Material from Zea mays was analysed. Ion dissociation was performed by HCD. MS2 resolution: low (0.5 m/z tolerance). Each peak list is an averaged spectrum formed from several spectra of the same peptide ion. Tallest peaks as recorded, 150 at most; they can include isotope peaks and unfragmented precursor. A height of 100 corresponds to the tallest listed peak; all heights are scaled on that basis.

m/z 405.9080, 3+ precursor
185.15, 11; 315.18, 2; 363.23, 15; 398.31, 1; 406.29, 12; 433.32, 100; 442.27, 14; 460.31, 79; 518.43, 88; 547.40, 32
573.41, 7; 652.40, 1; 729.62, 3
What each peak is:
363.23 y3
460.31 y4
573.41 y5
433.32 b3
442.27 y4-H2O
518.43 a4
Candidate: RIYIPLPDTK
How sure: 90%
Chemical formula: C57H94N14O15
Intensity explained: 83%
Order not shown by the fragments: R1-Y3, I4-P5, D8-K10